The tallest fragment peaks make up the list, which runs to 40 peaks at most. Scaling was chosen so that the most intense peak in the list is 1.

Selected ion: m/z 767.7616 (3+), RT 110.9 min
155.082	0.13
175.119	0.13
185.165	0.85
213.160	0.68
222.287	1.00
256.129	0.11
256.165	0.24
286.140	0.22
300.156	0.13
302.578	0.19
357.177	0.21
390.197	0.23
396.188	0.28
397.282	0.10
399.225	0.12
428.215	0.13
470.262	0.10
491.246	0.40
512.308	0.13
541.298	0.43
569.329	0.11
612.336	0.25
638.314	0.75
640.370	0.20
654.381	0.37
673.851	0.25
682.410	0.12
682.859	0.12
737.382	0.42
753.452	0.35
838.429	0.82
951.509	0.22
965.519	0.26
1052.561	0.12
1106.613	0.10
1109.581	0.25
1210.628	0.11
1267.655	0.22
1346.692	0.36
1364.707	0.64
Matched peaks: 185.165 a2+, 838.429 y7+, 638.314 y5+, 213.160 b2+, 1364.707 y13+, 737.382 y6+, 491.246 y4+, 1346.692 y13-H2O+, 753.452 b8+, 673.851 y13-H2O++, 1109.581 y10+, 256.165 internal AAL, 390.197 y3+, 951.509 y8+, 1267.655 y12+, 286.140 internal ADV, 357.177 internal ADVA, 512.308 b5+, 300.156 internal IAD, 155.082 internal PG, 399.225 internal VIAD, 682.859 y13++, 1052.561 y9+, 682.410 b7+, 256.129 internal PGT, 1210.628 y11+, 397.282 b4+
Best match: LVIADVAALAPGTGTLTVFTNEK (0.99)
Formula: C104H173N25O33 | Calculated mass: 2300.2628 Da | Explained intensity: 70% | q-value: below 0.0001 | Protein: Aminomethyltransferase (KK1_004552, A0A151STU4) | Organism: Cajanus cajan | Precursor neutral mass: 2300.263 Da | Order taken from the database: L1-V2, I3-A4, V6-A7, L9-A10, N21-K23

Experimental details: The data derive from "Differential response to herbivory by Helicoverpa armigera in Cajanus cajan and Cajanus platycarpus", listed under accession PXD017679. Sample species: Cajanus cajan. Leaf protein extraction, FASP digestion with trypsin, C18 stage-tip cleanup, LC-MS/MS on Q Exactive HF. Digestion was done with trypsin. Instrument: Q Exactive HF.